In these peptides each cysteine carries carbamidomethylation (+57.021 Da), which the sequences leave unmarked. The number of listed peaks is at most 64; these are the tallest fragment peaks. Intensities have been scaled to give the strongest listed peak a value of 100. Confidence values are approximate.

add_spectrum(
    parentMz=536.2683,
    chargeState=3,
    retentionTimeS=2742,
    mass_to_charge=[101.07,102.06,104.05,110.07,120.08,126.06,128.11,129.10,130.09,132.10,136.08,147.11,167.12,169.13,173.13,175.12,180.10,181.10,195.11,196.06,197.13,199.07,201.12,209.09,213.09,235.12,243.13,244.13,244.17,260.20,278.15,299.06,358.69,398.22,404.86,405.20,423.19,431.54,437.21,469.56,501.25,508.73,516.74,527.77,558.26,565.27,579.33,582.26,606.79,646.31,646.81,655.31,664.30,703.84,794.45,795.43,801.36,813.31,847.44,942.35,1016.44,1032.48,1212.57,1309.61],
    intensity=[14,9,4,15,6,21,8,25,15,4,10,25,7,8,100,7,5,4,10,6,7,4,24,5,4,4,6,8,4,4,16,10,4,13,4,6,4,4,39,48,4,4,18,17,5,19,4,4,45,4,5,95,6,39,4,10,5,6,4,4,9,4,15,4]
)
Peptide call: TVPPPVNTHQEQ(+0.98)MK [55%]; or TVPPPVNTHQ(+0.98)EQMK [40%]
From protein: Involucrin (IVL, P07476) | Position in protein: 22-35 | Protein's organism: Homo sapiens | Observed mass: 1605.783 Da
Interpreted peaks, assuming the first: {"147.11": "y(1)", "278.15": "y(2)", "664.30": "y(5)", "801.36": "y(6)", "1016.44": "y(8)", "508.73": "y(8)(2+)", "558.26": "y(9)(2+)", "1212.57": "y(10)", "606.79": "y(10)(2+)", "1309.61": "y(11)", "655.31": "y(11)(2+)", "437.21": "y(11)(3+)", "703.84": "y(12)(2+)", "469.56": "y(12)(3+)", "201.12": "b(2)", "129.10": "y(1)-H2O", "130.09": "y(1)-NH3", "646.31": "y(11)-H2O(2+)", "646.81": "y(11)-NH3(2+)", "527.77": "b(10)-NH3(2+)", "173.13": "a(2)", "167.12": "int PP-CO", "169.13": "int VP-CO", "195.11": "int PP", "197.13": "int VP", "101.07": "immonium Q", "102.06": "immonium E", "104.05": "immonium M", "110.07": "immonium H"}

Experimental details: Organism(s): Homo sapiens. Experimental condition: material: saliva; clinical group: healthy; fraction: 7. Protease: trypsin. Fragmentation mode: HCD.